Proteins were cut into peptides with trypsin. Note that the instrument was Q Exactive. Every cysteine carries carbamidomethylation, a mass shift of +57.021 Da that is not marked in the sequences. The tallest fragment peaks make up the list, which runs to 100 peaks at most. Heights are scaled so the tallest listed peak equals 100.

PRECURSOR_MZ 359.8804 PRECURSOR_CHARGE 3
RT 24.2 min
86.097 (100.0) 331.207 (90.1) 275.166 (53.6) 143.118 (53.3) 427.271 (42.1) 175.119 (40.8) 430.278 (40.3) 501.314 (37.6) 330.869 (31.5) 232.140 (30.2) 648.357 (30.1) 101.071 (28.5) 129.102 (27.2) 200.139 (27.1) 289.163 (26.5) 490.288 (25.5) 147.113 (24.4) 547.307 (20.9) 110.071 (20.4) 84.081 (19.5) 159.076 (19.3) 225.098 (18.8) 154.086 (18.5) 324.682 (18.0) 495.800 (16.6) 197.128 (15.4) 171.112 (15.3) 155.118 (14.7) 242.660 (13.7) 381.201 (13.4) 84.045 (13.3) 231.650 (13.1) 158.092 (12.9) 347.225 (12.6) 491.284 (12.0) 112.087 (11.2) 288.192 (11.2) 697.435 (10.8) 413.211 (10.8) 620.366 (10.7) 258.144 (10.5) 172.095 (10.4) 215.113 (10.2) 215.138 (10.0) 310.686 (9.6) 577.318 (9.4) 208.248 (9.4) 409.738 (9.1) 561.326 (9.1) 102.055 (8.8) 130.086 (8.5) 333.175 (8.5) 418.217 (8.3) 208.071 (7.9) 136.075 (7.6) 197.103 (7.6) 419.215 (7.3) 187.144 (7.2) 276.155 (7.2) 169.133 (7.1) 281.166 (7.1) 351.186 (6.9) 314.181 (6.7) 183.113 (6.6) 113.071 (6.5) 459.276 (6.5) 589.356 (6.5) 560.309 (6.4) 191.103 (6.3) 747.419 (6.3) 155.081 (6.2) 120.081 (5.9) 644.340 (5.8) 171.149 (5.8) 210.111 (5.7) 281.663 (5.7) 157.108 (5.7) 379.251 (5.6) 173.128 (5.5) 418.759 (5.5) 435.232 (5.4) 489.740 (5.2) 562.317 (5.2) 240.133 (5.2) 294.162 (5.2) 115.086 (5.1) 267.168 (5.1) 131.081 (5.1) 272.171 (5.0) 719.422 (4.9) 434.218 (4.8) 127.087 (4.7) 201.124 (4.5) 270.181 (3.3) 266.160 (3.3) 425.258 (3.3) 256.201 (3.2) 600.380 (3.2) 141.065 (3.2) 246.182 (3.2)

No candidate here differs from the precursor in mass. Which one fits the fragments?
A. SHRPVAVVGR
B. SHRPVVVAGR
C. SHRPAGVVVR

The answer is SHRPVAVVGR, option A. The counts of b and y ions that match are 17 for A, 12 for B and 8 for C.

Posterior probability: 99%
Annotated peaks: 175.119 y1 +R; 232.140 y2 +G; 331.207 y3 +V; 430.278 y4 +V; 501.314 y5 +A; 600.380 y6 +V; 697.435 y7 +P; 427.271 y8++ +R; 495.800 y9++ +H; 330.869 y9+++; 225.098 b2 +SH; 381.201 b3 +R; 191.103 b3++; 577.318 b5 +PV; 289.163 b5++; 648.357 b6 +A; 324.682 b6++; 747.419 b7 +V; 157.108 y1-H2O; 158.092 y1-NH3; 215.113 y2-NH3; 314.181 y3-NH3; 418.759 y8-NH3++; 197.103 a2; 270.181 internal VAV; 490.288 internal HRPV; 110.071 immonium H; 112.087 immonium R-NH3